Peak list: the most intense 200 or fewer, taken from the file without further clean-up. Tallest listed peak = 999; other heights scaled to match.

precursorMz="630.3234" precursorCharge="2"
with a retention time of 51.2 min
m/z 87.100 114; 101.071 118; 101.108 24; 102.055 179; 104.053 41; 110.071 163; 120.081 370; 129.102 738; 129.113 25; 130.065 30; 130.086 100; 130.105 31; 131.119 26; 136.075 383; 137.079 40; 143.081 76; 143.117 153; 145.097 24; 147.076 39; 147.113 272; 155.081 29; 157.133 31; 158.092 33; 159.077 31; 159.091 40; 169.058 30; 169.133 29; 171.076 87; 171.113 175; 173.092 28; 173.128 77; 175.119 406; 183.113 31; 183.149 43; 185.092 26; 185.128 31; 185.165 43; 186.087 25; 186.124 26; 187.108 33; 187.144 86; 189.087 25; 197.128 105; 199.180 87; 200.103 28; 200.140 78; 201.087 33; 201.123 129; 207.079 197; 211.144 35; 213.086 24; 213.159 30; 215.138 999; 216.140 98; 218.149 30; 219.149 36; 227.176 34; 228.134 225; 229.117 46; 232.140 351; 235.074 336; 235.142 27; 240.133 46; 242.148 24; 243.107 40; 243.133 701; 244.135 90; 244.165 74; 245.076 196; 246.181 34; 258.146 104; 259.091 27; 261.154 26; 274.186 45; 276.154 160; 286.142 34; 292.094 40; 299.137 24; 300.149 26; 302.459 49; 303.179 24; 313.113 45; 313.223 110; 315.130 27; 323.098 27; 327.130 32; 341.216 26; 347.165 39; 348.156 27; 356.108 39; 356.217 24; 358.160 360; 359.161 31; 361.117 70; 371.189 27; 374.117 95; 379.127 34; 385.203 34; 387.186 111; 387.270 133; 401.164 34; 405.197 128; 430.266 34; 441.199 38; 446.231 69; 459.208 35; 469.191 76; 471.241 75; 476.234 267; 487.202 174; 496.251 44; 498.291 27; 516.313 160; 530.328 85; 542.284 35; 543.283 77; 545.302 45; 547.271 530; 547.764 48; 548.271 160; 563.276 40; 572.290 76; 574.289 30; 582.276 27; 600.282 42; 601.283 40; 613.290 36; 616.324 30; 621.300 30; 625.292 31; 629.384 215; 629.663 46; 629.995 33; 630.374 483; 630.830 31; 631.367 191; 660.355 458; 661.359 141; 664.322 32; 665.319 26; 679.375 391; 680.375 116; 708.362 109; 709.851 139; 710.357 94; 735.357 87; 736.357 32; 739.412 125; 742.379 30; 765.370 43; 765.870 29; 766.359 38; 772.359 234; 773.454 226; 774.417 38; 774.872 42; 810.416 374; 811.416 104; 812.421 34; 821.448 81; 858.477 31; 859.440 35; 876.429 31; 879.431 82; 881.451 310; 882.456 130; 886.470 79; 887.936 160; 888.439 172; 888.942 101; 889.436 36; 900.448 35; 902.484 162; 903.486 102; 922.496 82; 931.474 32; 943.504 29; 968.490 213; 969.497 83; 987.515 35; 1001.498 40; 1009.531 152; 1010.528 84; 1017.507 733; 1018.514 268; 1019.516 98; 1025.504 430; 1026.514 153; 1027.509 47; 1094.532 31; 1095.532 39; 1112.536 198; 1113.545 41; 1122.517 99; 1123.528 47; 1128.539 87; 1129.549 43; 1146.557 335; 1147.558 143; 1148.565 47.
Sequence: IEDELIAAEEK
Conf.: 0.99
Theoretical neutral mass: 1258.6293 Da
Error: +2.4 ppm
Share of listed intensity explained: 38%
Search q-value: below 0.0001
Precursor neutral mass: 1258.632 Da
Order taken from the database: none
Annotation:
imm(K): 101.108
imm(E): 102.055
y1-18: 129.102
y1-17: 130.086
y1: 147.113
a2: 215.138
a2 13C: 216.140
b2: 243.133
b2 13C: 244.135
y2-18: 258.146
y2: 276.154
int EDE-18: 356.108
int ELI: 356.217
b3: 358.160
b3 13C: 359.161
int EDE: 374.117
y3-18: 387.186
int AAEE: 401.164
y3: 405.197
y4-17: 459.208
b4-18: 469.191
int DELI: 471.241
y4: 476.234
b4: 487.202
y5: 547.271
y5 13C: 548.271
a5: 572.290
b5-18: 582.276
b5: 600.282
y6: 660.355
y6 13C: 661.359
y8: 902.484
y8 13C: 903.486
y9: 1017.507
y9 13C: 1018.514
y9 13C2: 1019.516
y10-18: 1128.539
y10-18 13C: 1129.549
y10: 1146.557
y10 13C: 1147.558
y10 13C2: 1148.565
Likely also present: M(ox)SGSAMYELVR (2+, m/z 630.29): y1 175.119, b2 235.074, y2 274.186, b3 292.094, b4 379.127, y3 387.270, y4 516.313, y5 679.375, y6 810.416, y7 881.451, y8 968.490, y9 1025.504, y10 1112.536

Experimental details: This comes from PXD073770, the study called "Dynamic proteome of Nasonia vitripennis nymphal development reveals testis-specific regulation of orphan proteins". organism=Nasonia vitripennis. Cleavage enzyme: trypsin. Instrument = Q Exactive HF.